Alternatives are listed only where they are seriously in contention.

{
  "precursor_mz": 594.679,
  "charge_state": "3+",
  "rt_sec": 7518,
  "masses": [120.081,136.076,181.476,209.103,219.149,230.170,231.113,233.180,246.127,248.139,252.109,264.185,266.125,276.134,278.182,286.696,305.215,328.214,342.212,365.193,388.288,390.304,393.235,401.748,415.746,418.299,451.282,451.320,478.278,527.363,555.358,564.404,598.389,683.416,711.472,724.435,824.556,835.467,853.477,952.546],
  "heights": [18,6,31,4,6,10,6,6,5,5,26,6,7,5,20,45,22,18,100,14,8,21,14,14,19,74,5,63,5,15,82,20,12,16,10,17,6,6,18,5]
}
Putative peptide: (tmtpro)-IHQFVEC(cam)LK(tmtpro), 99%
Modified residues: a TMTpro tag on the N-terminus, carbamidomethylation on C7 and a TMTpro tag on K9
Chemical formula: C69[13C]14H134N16[15N]4O20S
Calculated mass: 1781.0155 Da
Explained intensity: 68%
Precursor neutral mass: 1781.015 Da
Residues whose order the peaks leave open: none
Peak assignments: 342.212 (b3++), 555.358 (b2), 418.299 (b1), 451.320 (y1), 305.215 (cleaved tag), 390.304 (a1), 564.404 (y2), 278.182 (b2++), 415.746 (b4++), 120.081 (imm. F), 853.477 (y4), 724.435 (y3), 683.416 (b3), 527.363 (a2), 266.125 (int(HQ)), 835.467 (y4-H2O), 276.134 (int(QF)), 248.139 (int(QF-CO)), 952.546 (y5)

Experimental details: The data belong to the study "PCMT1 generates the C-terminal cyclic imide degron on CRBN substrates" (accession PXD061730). Species listed for the study: Homo sapiens and Mus musculus. Experimental condition: run type: fraction series; material: hippocampus; tmt channels: wild type and Crbn knockout mice (4 each); fraction: 4. Digested with trypsin. The spectra come from Orbitrap Eclipse, and fragmentation was by HCD.